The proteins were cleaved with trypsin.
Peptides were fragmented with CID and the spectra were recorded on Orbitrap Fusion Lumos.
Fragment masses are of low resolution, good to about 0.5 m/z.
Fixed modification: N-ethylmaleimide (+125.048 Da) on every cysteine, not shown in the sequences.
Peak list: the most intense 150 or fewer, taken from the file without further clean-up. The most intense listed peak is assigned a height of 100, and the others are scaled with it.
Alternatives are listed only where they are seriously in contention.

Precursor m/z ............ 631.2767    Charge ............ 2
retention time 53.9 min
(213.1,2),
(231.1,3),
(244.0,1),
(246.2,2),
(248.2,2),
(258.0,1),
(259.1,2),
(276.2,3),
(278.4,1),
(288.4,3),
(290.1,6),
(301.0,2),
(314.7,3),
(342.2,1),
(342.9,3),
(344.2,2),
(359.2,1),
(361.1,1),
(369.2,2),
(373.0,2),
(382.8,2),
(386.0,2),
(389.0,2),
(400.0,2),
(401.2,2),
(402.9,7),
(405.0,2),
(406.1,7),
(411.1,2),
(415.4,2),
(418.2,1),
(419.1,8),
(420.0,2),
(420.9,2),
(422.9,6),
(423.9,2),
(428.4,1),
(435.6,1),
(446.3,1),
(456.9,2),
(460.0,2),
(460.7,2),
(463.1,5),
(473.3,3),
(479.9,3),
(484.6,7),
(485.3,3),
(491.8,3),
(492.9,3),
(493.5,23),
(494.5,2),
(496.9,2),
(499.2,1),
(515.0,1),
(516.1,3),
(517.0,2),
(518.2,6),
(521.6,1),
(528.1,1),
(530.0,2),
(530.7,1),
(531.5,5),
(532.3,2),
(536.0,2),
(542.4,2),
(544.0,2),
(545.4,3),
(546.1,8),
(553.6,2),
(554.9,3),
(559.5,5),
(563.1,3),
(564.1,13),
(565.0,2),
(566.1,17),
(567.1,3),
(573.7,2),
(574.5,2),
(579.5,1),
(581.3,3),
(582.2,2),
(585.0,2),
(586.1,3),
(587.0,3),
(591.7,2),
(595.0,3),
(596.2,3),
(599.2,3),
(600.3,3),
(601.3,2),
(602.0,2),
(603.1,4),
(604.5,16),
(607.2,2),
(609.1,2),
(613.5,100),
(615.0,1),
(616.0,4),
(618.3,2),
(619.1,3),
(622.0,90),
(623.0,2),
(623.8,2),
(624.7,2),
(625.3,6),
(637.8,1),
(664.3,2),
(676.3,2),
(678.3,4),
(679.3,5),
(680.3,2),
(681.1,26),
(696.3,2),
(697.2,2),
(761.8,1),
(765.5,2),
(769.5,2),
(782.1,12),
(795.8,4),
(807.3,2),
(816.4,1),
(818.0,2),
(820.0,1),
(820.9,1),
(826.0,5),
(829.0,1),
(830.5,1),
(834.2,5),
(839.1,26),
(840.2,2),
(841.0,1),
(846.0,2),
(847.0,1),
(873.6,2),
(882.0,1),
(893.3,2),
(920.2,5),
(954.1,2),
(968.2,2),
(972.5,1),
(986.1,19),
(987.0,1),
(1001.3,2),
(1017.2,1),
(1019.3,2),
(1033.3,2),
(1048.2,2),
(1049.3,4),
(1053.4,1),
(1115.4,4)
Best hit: QFFGTDFEDR
Confidence: 99%
Modified residues: none | Formula: C57H76N14O19 | Backbone bonds with an ion: 7 of 9 | Neutral mass: 1260.539 Da | Residues the ladder does not order: Q1-F2, D9-R10
Annotated peaks:
290.1 → y2 +DR
419.1 → y3 +E
566.1 → y4 +F
681.1 → y5 +D
782.1 → y6 +T
839.1 → y7 +G
986.1 → y8 +F
493.5 → y8^2+
422.9 → b3 +QFF
479.9 → b4 +G
1115.4 → y9-H2O
463.1 → b4-NH3
563.1 → b5-H2O
564.1 → b5-NH3
622.0 → precursor-H2O^2+
420.0 → y3 isotope
423.9 → b3 isotope
565.0 → b5-NH3 isotope
840.2 → y7 isotope
987.0 → y8 isotope